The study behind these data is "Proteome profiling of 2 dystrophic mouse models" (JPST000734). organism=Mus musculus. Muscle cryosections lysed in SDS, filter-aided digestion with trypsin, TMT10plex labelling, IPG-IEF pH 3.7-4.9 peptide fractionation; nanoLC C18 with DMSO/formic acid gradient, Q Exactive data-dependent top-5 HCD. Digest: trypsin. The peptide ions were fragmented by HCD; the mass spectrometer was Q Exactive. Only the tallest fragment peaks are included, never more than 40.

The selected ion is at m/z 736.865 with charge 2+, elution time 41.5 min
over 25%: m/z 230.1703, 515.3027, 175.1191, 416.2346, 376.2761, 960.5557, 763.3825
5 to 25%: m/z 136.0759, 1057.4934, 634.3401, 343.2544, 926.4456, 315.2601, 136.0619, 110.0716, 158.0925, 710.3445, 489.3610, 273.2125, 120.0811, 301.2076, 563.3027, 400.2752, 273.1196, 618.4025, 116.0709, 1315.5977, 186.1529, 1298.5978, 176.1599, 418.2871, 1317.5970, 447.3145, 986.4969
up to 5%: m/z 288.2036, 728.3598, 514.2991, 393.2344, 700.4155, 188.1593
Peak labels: y1 175.1191, y6 710.3445, y9 1057.4934, b1 301.2076, b2 416.2346, b3 563.3027, b4 634.3401, b5 763.3825, b6 926.4456, y1-NH3 158.0925, y2-NH3 273.1196, a1 273.2125, Imm-F 120.0811, Imm-Y 136.0759, cleaved tag 230.1703
Peptide matches: {"[+229.1629]-ADFAEYASVDR": "99%"}
Formula: C62[13C]4H98N15[15N]O22
Monoisotopic mass: 1471.7146 Da
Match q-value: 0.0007
Stretches of unproven order: A7-D10